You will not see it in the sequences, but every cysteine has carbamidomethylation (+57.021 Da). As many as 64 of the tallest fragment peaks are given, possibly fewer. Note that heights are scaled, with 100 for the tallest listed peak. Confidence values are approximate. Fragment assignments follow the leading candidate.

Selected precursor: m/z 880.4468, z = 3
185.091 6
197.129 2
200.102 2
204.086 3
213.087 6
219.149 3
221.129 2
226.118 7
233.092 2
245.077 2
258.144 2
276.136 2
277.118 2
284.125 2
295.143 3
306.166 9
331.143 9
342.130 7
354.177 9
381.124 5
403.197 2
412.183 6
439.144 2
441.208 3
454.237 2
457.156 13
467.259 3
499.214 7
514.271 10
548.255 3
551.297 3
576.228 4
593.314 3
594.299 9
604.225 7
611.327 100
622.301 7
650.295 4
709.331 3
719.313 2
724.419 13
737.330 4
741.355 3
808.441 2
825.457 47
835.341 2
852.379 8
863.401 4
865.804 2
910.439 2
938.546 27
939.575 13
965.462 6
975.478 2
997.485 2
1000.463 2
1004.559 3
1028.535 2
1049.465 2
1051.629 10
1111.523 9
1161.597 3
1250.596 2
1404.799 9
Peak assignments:
514.271  y5
611.327  y6 +P
306.166  y6^2
724.419  y7 +L
825.457  y8 +T
938.546  y9 +I
1051.629  y10 +L
1404.799  y13 +PQQ
331.143  b3 +GLC
650.295  b6 +YGV
737.330  b7 +S
594.299  y6-NH3
808.441  y8-NH3
719.313  b7-H2O
622.301  a6
709.331  a7
185.091  internal-SP
226.118  internal-PQ
284.125  internal-PGE
354.177  internal-PQQ
381.124  internal-CYG
412.183  internal-PGEQ
441.208  internal-QSPQ
467.259  internal-PQQL
499.214  internal-PGEQS
First choice: GLCYGVSPGEQSPQQLITLPPNGAR, very likely
Modified residues: only the fixed ones; Matched intensity: 68%; Backbone bonds with an ion: 10 of 24; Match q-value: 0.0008; Precursor neutral mass: 2638.319 Da; Residues whose order the peaks leave open: G1-C3, Y4-V6, P8-S12, P13-Q15, P21-R25

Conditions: The sample was obtained from Dreissena polymorpha. For digestion, trypsin was used. Measurements were performed with Q Exactive HF as the instrument.